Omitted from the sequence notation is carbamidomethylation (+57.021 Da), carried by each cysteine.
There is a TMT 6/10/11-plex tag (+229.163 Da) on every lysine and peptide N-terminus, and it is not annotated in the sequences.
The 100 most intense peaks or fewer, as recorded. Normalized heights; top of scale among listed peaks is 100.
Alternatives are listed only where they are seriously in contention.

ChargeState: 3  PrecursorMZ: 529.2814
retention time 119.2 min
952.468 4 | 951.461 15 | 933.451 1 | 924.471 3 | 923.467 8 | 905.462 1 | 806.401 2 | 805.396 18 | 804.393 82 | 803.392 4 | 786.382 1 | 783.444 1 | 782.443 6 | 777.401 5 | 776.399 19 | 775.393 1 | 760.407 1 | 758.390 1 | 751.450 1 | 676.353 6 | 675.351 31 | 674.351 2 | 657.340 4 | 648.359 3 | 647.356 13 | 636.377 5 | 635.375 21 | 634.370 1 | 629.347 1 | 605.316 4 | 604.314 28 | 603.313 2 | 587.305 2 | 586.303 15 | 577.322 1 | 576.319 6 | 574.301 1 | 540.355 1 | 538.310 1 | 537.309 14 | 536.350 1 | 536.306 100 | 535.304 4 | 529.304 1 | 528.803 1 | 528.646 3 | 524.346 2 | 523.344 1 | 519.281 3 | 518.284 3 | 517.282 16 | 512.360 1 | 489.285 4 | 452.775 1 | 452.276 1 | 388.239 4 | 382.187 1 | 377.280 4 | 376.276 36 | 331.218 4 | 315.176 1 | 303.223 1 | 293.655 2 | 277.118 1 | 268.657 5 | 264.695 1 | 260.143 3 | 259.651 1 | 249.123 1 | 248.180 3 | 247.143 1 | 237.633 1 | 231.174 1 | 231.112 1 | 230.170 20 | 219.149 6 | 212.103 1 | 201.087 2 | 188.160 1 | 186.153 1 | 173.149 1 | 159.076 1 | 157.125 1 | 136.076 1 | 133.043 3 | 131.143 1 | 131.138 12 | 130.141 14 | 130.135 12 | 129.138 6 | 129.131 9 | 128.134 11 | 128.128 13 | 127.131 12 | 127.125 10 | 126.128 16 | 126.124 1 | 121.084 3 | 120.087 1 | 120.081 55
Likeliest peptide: TGESAEFVCK
Confidence in the match: 0.99
Precursor error: +0.0 ppm; Intensity explained: 94%; Bond coverage: 9 of 9; Organism: Homo sapiens; Observed mass: 1584.822 Da
Fragment assignments:
imm. F: 120.081
imm. F M+1: 121.084
reporter: 126.124
reporter: 126.128
reporter: 127.125
reporter: 127.131
reporter: 128.128
reporter: 128.134
reporter: 129.131
reporter: 129.138
reporter: 130.135
reporter: 130.141
reporter: 131.138
reporter: 131.143
imm. C(cam): 133.043
internal SA: 159.076
internal AE: 201.087
internal FV-CO: 219.149
tag ion: 230.170
tag ion M+1: 231.174
internal FV: 247.143
internal EF-CO: 249.123
y2-NH3++: 260.143
y2++: 268.657
internal EF: 277.118
a1+: 303.223
b1+: 331.218
y1+: 376.276
y1+ M+1: 377.280
b2+: 388.239
a3+: 489.285
b3+: 517.282
b3+ M+1: 518.284
y2-NH3+: 519.281
y2+: 536.306
y2+ M+1: 537.309
y2+ M+2: 538.310
a4+: 576.319
a4+ M+1: 577.322
b4-H2O+: 586.303
b4-H2O+ M+1: 587.305
b4+: 604.314
b4+ M+1: 605.316
y3+: 635.375
y3+ M+1: 636.377
a5+: 647.356
a5+ M+1: 648.359
b5-H2O+: 657.340
b5+: 675.351
b5+ M+1: 676.353
a6+: 776.399
a6+ M+1: 777.401
y4+: 782.443
y4+ M+1: 783.444
b6-H2O+: 786.382
b6+: 804.393
b6+ M+1: 805.396
b6+ M+2: 806.401
a7+: 923.467
a7+ M+1: 924.471
b7-H2O+: 933.451
b7+: 951.461
b7+ M+1: 952.468

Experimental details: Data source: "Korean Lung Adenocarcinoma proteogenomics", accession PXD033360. Source species: Homo sapiens. Recorded for this sample: material: lung tissue; clinical group: never-smoker lung adenocarcinoma without EGFR or ALK alteration; extract: tryptic peptides, high-pH reversed-phase fraction, global proteome; fraction: 7. Proteins were digested with trypsin. Precursors were fragmented using HCD; instrument: Q Exactive.